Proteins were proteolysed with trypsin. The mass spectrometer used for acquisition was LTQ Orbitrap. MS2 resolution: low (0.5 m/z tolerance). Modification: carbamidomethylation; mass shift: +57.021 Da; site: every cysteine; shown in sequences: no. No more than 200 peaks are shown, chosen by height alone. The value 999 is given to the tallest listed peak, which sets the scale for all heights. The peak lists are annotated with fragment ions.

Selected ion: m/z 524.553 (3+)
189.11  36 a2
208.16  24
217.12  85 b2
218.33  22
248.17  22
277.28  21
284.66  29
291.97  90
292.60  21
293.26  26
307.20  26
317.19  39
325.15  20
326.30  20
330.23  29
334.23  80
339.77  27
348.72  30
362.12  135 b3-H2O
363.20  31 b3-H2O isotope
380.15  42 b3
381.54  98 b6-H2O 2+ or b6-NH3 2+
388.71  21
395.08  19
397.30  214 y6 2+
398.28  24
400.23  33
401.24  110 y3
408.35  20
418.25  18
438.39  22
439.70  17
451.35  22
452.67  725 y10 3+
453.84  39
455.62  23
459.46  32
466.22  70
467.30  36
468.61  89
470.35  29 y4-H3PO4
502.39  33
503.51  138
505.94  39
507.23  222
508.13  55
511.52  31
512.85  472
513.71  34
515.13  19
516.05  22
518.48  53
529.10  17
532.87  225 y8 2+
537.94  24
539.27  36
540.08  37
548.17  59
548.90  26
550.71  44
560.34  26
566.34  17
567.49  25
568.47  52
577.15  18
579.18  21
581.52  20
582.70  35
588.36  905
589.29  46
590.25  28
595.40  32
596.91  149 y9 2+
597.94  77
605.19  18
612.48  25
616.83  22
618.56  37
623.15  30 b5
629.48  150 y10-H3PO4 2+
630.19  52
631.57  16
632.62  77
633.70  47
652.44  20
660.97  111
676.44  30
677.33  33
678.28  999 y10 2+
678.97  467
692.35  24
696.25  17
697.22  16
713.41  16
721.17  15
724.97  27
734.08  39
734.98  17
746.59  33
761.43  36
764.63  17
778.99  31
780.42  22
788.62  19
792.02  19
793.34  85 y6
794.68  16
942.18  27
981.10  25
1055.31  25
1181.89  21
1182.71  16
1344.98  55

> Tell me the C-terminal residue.
Arginine (R)

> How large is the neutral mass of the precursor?
1570.637 Da, which is the difference m/z − 1.00728 multiplied by 3.

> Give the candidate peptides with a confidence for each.
DTYQDRPQS(+79.97)PER
Certainty: confident, 99%

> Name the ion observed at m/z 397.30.
The ion at m/z 397.30 is y6 2+, corresponding to the last 6 residues (PQSPER), charge 2+.

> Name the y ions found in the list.
y3, y6, y8, y9 and y10.

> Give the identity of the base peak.
At m/z 678.28: y10 2+, corresponding to the last 10 residues (YQDRPQSPER), charge 2+.